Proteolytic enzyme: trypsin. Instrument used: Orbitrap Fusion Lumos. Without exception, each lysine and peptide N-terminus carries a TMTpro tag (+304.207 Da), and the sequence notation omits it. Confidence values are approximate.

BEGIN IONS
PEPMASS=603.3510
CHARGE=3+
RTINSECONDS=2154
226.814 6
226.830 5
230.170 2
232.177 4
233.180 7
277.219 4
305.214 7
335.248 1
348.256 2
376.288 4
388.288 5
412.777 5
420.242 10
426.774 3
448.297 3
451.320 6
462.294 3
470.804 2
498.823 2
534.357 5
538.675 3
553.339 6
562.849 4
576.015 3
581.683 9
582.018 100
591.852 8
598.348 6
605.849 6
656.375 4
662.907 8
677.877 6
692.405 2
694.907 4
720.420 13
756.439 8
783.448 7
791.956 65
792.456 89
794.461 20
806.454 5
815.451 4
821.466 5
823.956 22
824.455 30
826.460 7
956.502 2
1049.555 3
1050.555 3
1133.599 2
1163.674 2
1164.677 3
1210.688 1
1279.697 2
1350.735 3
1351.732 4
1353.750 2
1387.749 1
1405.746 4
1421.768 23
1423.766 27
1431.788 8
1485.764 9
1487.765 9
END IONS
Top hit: DKATGEM(ox)K (very likely)
Modified residues: oxidation on M7 | Molecular formula: C59[13C]21H137N13[15N]6O24S | Error: -1.1 ppm | Share of listed intensity explained: 27% | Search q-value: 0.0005 | Order taken from the database: T4-E6
Fragment matches:
451.320	y1
956.502	y6
694.907	y7^2
420.242	b1
426.774	b2^2
462.294	b3^2
1210.688	b6
605.849	b6^2
534.357	y2-64
720.420	y4-64
821.466	y5-64
662.907	y7-64^2
582.018	parent-64^3
305.214	whole tag